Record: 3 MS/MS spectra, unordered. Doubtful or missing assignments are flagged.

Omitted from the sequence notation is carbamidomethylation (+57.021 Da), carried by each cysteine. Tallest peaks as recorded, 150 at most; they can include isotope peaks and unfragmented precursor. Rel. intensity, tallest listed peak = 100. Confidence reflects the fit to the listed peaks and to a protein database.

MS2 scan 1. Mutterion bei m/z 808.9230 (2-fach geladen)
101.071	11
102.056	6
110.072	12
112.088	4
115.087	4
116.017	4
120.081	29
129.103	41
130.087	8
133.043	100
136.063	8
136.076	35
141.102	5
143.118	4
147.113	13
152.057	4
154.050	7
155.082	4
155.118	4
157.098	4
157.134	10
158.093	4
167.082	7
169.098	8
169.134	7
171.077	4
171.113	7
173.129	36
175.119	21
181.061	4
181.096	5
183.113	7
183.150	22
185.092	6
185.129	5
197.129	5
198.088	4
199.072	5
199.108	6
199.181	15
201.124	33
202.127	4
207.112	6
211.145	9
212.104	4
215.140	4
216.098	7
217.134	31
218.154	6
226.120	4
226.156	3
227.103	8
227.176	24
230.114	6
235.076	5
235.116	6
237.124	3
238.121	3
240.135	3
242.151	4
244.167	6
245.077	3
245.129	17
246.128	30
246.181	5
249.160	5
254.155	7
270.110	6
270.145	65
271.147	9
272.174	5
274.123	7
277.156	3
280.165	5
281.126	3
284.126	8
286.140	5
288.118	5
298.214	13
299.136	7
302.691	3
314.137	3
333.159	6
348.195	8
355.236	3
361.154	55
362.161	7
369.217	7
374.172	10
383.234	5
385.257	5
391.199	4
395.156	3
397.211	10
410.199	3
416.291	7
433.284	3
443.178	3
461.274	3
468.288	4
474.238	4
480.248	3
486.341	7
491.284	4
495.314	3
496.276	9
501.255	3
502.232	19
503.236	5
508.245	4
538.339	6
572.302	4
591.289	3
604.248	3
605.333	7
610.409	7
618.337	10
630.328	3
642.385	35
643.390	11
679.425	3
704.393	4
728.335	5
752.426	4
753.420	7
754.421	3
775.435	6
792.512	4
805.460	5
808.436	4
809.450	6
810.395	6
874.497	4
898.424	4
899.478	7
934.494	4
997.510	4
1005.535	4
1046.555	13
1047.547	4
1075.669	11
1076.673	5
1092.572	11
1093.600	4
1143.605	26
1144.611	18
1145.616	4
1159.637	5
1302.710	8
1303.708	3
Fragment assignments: y1 = 147.113, y2 = 246.181, y4 = 416.291, y6 = 642.385, y8 = 899.478, y9 = 1046.555, y10 = 1143.605, y10^2 = 572.302, b2 = 201.124, b3 = 361.154, b4 = 474.238, y1-H2O = 129.103, y1-NH3 = 130.087, y7-H2O = 752.426, y7-NH3 = 753.420, b2-H2O = 183.113, a2 = 173.129, a3 = 333.159, internal PEG = 284.126, internal PFE = 374.172, internal PEGL = 397.211, internal PEGLV = 496.276, internal PFEQ = 502.232, immonium Q = 101.071, immonium E = 102.056, immonium F = 120.081, immonium C(cam) = 133.043, b2 iso1 = 202.127, b3 iso1 = 362.161, internal PFEQ iso1 = 503.236, y6 iso1 = 643.390, y7-NH3 iso1 = 754.421, y10 iso1 = 1144.611, y10 iso2 = 1145.616
Ranked matches:
* SLCIPFEQPEGLVK, high, 99%
Calculated mass: 1615.8280 Da | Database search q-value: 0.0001

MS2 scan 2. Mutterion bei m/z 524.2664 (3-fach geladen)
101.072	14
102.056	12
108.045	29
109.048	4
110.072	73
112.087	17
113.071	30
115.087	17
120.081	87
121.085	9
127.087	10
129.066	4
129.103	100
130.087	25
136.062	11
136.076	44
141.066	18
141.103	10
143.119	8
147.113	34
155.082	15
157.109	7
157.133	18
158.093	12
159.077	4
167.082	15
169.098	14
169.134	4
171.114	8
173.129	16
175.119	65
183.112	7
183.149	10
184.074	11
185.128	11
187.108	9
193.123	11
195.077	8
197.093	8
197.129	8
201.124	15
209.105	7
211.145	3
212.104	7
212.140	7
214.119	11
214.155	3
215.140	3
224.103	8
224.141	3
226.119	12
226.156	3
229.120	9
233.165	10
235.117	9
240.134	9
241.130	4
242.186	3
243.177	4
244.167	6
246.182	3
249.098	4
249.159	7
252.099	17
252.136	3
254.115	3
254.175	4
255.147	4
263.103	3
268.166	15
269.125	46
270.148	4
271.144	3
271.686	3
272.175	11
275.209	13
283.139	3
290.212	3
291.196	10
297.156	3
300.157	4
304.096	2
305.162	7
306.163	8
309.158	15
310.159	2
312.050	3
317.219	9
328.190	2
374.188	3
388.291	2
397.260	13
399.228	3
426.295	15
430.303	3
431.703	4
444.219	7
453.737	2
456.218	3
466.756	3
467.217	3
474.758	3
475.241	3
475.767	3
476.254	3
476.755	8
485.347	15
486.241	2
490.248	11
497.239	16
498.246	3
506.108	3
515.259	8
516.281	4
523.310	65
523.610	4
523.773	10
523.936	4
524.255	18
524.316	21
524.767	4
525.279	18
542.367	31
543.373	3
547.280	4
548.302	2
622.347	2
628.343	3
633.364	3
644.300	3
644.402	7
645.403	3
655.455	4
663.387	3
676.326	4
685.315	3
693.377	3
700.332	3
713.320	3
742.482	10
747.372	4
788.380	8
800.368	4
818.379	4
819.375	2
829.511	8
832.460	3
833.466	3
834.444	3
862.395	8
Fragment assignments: y1 = 147.113, y2 = 275.209, y3 = 388.291, y4 = 485.347, y4^2 = 243.177, y5 = 542.367, y5^2 = 271.686, y6 = 655.455, y7 = 742.482, y8 = 829.511, y1-H2O = 129.103, y1-NH3 = 130.087, b2-H3PO4 = 141.066, b3-H3PO4 = 269.125, b5-H3PO4 = 497.239, b6-H3PO4 = 644.300, b8-H3PO4 = 818.379, internal LGP = 268.166, immonium Q = 101.072, immonium F = 120.081, immonium F iso1 = 121.085, b5-H3PO4 iso1 = 498.246, y5 iso1 = 543.373, b8-H3PO4 iso1 = 819.375
Ranked matches:
* S(+79.97)AQLDFSSLGPLKK, high, 99%
Calculated mass: 1569.7804 Da

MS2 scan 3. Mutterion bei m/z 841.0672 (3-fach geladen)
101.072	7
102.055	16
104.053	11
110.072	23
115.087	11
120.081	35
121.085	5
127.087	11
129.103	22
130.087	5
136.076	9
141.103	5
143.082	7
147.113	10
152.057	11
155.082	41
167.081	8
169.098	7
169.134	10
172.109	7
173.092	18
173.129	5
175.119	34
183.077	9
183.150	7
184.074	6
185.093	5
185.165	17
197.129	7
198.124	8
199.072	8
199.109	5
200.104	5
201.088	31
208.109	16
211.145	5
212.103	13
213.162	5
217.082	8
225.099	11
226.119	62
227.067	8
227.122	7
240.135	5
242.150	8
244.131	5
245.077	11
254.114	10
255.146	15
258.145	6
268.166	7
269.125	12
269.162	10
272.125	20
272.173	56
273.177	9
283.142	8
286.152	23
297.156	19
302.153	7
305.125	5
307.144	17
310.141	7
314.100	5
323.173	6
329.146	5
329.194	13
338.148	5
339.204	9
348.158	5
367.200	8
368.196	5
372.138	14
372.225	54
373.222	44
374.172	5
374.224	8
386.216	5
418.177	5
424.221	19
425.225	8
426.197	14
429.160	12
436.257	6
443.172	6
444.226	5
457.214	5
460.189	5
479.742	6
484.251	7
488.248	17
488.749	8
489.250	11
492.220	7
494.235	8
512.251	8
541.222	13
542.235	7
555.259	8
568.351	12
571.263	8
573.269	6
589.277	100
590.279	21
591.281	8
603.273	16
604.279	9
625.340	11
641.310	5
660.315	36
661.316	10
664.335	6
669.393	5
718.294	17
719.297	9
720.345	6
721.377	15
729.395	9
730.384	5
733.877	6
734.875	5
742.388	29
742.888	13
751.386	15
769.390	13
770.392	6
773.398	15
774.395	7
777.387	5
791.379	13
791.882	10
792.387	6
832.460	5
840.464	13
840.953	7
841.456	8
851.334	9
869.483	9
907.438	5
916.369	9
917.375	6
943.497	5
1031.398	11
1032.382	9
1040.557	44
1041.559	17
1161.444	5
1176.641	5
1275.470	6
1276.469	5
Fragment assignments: y1 = 147.113, y3 = 372.225, y5 = 568.351, y6 = 669.393, y7 = 832.460, y11 = 1176.641, b2 = 225.099, b5 = 512.251, b6 = 625.340, b8 = 769.390, y1-H2O = 129.103, y1-NH3 = 130.087, y2-NH3 = 258.145, b5-H2O = 494.235, b7-H2O = 664.335, b8-H2O = 751.386, immonium Q = 101.072, immonium H = 110.072, immonium Y = 136.076, b8 iso1 = 770.392
Ranked matches:
* HSSSIIGSSS(+79.97)PPQSGSIYTPVPQK, very low, 35%
* HSSSIIGSSSPPQSGSIYT(+79.97)PVPQK, very low, 20%
* HSSSIIGSSSPPQSGS(+79.97)IYTPVPQK, very low, 10%
* HSSSIIGSSSPPQSGSIY(+79.97)TPVPQK, very low, 10%
* something unlisted, very low, 25%

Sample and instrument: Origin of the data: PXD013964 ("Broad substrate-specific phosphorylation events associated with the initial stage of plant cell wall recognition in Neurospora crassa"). The sample under study is from Neurospora crassa. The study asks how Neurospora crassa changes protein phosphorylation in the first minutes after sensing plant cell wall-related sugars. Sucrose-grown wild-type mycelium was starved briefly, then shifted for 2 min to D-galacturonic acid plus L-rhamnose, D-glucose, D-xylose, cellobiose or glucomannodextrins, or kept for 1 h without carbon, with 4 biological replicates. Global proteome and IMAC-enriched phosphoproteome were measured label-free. The proteins were cleaved with trypsin. Which instrument? Q Exactive.